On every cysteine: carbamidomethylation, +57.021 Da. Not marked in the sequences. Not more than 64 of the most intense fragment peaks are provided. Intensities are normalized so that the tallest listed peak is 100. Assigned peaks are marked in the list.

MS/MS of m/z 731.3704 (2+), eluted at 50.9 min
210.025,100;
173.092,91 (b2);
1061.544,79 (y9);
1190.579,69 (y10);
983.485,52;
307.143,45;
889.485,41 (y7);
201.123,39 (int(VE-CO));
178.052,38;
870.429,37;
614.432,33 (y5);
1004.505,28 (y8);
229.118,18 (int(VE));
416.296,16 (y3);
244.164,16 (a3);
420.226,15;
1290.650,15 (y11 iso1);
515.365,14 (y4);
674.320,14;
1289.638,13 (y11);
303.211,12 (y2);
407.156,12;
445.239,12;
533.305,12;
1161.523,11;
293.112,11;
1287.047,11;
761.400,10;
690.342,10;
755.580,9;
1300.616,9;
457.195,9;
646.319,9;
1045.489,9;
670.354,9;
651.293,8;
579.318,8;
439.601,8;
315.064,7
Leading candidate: TAVEGDCDVVLRK
Certainty: high
Chemical formula: C60H104N18O22S
Calculated monoisotopic mass: 1460.7293 Da
Precursor mass error: -2.1 ppm
Protein's organism: Salmo salar
Measured neutral mass: 1460.726 Da

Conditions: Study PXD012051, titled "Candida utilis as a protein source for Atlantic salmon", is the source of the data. Source organism: Salmo salar. Recorded for this sample: material: blood plasma. Digestion: trypsin. The instrument was Q Exactive.